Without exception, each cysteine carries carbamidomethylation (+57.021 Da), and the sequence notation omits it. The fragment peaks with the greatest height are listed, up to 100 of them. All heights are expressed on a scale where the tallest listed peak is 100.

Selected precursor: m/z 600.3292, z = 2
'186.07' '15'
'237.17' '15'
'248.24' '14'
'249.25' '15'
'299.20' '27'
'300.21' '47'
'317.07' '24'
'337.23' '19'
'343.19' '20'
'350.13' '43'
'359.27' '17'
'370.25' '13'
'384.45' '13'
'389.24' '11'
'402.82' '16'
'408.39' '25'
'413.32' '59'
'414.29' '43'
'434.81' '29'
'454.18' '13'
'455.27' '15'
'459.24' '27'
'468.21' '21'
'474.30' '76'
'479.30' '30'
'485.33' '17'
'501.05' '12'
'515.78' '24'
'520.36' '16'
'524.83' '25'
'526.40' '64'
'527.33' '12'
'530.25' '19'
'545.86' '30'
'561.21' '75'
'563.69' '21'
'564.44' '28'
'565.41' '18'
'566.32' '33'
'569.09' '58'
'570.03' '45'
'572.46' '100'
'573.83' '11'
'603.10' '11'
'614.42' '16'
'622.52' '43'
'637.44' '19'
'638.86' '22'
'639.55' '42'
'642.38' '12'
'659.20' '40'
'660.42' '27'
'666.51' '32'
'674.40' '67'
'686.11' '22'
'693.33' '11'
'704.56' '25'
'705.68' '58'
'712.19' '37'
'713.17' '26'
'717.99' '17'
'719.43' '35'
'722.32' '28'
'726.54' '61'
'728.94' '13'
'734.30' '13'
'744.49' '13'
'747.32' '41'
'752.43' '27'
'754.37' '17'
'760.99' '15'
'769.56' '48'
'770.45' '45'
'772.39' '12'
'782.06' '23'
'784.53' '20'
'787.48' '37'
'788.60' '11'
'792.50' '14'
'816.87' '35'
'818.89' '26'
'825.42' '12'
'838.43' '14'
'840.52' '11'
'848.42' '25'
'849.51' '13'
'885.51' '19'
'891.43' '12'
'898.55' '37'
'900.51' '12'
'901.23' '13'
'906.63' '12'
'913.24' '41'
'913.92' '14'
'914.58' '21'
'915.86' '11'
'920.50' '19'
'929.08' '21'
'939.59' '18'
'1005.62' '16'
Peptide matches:
- (+27.99)-TGLLLLSDPDK (confidence 85%)
Modifications: formylation on the N-terminus; Monoisotopic mass: 1198.6445 Da; Cleavages seen: 6 of 10; Protein match: Inter-alpha-trypsin inhibitor heavy chain H4 (ITIH4, Q14624); Measured neutral mass: 1198.644 Da; Order not fixed by the main ion series: T1-L3, P9-K11
Peaks accounted for: 474.30 is y4; 561.21 is y5; 674.40 is y6; 526.40 is b5; 726.54 is b7; 413.32 is b4; 300.21 is b3; 639.55 is b6; 787.48 is y7; 359.27 is y3; 527.33 is b5 13C; 900.51 is y8; 788.60 is y7 13C

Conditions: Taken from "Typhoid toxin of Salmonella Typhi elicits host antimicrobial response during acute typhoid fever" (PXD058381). Species: Homo sapiens. Experimental condition: material: blood plasma, immunodepleted of 14 abundant proteins. Peptides were produced with trypsin as the protease. Data were collected with CID fragmentation on LTQ Orbitrap Elite. MS2 resolution: low (0.5 m/z tolerance).